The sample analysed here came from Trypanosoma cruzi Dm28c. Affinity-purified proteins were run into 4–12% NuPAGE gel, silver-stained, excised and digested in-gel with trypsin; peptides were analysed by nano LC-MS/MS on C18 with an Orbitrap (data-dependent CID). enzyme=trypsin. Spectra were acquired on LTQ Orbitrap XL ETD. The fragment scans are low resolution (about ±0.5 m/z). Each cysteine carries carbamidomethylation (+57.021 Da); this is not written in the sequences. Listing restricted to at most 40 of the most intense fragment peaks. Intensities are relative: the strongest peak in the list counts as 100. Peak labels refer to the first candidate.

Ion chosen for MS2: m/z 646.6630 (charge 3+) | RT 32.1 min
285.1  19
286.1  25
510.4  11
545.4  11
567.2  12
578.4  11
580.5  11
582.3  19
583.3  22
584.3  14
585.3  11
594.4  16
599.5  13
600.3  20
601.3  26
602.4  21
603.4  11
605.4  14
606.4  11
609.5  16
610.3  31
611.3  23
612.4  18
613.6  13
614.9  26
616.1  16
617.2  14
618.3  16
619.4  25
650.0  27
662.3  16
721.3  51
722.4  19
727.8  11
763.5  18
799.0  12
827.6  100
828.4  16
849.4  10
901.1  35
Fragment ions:
mz,ion
721.3,y6
849.4,y7 +K
650.0,y12++
727.8,y14++ +GV
763.5,y15++ +A
799.0,y16++ +A
827.6,y17++ +G
901.1,y18++ +F
285.1,b2 +HF
545.4,b12++
609.5,b13++ +K
601.3,y11++ or y18+++
722.4,y6 isotope
Match: HFGAAGVPGSHAKPFTSNR (almost certain, 99%)
Mass error: +0.8 ppm | Matched intensity: 44% | Bond coverage: 8 of 18 | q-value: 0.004 | Measured neutral mass: 1936.967 Da | Order not shown by the fragments: G6-V7, P8-A12, P14-R19